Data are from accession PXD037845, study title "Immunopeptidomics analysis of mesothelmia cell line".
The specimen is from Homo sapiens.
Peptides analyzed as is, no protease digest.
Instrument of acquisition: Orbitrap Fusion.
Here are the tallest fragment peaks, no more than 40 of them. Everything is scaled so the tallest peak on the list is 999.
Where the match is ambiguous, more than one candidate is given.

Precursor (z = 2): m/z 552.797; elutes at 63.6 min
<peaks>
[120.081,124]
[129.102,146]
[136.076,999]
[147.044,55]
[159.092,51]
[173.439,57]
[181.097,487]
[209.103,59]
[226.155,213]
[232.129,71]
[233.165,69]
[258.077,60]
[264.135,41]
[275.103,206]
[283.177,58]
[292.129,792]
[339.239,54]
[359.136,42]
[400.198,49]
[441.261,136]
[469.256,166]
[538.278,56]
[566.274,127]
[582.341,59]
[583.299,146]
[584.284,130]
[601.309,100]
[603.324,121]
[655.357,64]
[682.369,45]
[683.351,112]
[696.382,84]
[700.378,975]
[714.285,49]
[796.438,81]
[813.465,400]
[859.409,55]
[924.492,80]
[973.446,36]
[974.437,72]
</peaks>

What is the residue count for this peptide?
Its length is 9 residues.

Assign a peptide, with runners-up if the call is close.
YQIPKGWNV - firm

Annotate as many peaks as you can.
{"imm Y": 136.076, "y6": 700.378, "b2": 292.129, "y7": 813.465, "internal-PK": 226.155, "b2-NH3": 275.103, "internal-PKGW": 469.256, "internal-PKGWN": 583.299, "y5": 603.324, "y6-NH3": 683.351, "y7-NH3": 796.438, "y8-NH3": 924.492, "y2": 232.129, "internal-PKG": 283.177, "internal-IPK": 339.239, "imm W": 159.092, "y3-H2O": 400.198, "a2": 264.135}

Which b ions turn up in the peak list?
b2.